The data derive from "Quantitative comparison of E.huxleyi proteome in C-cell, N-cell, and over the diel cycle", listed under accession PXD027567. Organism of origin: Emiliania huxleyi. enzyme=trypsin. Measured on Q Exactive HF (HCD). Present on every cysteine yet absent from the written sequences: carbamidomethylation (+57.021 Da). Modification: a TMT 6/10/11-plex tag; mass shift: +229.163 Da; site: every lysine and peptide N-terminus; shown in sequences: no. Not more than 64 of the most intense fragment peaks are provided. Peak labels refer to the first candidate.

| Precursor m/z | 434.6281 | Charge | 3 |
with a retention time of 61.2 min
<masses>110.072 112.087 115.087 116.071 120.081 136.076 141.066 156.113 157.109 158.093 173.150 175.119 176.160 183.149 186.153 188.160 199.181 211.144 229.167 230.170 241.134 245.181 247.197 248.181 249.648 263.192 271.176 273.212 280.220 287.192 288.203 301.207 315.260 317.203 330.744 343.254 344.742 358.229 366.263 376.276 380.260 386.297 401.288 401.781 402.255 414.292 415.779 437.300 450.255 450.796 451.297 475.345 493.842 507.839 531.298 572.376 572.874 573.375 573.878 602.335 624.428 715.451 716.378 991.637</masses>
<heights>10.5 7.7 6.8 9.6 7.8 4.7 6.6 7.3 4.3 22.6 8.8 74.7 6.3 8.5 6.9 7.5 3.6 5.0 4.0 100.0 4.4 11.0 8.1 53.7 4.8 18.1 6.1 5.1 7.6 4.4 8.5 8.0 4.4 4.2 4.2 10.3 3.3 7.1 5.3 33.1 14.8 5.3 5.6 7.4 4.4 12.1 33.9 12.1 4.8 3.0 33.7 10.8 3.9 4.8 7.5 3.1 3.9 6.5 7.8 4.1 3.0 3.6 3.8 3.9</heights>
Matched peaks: [(112.087, "Imm-R-NH3"), (157.109, "y1-H2O"), (158.093, "y1-NH3"), (175.119, "y1"), (230.170, "cleaved tag"), (271.176, "y2-NH3"), (288.203, "y2"), (344.742, "b2++"), (358.229, "y7++"), (380.260, "b3++"), (401.288, "y3"), (415.779, "b4++"), (451.297, "b5++"), (507.839, "b6++"), (715.451, "y7")]
Possible identities:
#1 KTAAALLR (0.99)
Mods: only the fixed ones | Share of listed intensity explained: 45% | Measured neutral mass: 1300.862 Da | Order not fixed by the main ion series: none